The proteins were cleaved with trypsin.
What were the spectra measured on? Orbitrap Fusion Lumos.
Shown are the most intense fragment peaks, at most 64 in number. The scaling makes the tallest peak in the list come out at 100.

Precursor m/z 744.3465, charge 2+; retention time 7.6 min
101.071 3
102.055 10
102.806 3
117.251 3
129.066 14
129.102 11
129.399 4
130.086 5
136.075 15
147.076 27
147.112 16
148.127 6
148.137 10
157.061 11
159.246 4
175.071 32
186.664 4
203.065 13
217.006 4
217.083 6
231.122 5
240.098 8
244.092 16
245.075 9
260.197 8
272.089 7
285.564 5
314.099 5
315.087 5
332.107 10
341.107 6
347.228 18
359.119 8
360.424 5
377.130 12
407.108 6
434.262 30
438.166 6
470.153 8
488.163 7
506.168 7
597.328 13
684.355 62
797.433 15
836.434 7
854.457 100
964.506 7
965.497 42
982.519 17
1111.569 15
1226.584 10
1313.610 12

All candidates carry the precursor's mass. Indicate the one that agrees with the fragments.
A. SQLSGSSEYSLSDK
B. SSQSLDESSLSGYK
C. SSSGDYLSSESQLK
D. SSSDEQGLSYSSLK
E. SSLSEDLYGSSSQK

Choice D (SSSDEQGLSYSSLK). For the b and y ions, the match counts are 1 for A, 3 for B, 5 for C, 15 for D and 3 for E.

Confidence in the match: confident, 99%
Annotation: y1+ (147.112) | y2+ (260.197) | y3+ (347.228) | y4+ (434.262) | y5+ (597.328) | y6+ (684.355) | y7+ (797.433) | y8+ (854.457) | y9+ (982.519) | y10+ (1111.569) | y11+ (1226.584) | y12+ (1313.610) | b2+ (175.071) | b4+ (377.130) | b5+ (506.168) | y1-H2O+ (129.102) | y1-NH3+ (130.086) | y9-H2O+ (964.506) | y9-NH3+ (965.497) | b2-H2O+ (157.061) | b3-H2O+ (244.092) | b4-H2O+ (359.119) | b5-H2O+ (488.163) | a2+ (147.076) | int(SD) (203.065) | int(DE-CO) (217.083) | int(DE) (245.075) | int(SDE-H2O) (314.099) | int(SDE) (332.107) | Imm-Q (101.071) | Imm-E (102.055) | Imm-Y (136.075)